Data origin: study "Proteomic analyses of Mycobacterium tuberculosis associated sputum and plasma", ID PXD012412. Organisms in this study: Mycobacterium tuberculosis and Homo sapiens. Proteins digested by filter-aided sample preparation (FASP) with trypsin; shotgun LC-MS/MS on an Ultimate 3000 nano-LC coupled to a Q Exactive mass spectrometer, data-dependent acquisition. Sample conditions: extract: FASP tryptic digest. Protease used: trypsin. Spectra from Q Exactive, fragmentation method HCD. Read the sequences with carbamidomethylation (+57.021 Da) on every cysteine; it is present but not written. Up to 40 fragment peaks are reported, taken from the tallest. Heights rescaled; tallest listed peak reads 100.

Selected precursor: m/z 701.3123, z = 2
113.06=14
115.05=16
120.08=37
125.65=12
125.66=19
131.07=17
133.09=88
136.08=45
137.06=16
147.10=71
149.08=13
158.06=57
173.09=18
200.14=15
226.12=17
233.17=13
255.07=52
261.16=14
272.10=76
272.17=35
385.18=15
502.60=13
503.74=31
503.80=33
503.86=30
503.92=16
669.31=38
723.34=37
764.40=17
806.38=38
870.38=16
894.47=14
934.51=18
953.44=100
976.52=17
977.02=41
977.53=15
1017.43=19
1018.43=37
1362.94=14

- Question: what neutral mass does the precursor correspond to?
  Neutral mass: 1400.610 Da; formula: (m/z − 1.00728) × 2.

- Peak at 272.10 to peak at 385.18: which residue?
  The gap amounts to 113.08; the matching residue is leucine or isoleucine (L/I) at residue mass 113.08.

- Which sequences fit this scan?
  * [Carbamyl]-NNIFM[Oxidation]SNSYPR: highly likely

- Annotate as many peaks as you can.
  120.08 is F immonium; 136.08 is Y immonium; 158.06 is b1; 255.07 is b2-NH3; 272.10 is b2; 272.17 is y2; 385.18 is b3; 669.31 is p-CH4SO(2+); 723.34 is y6; 806.38 is y7-CH4SO; 870.38 is y7; 953.44 is y8-CH4SO; 1017.43 is y8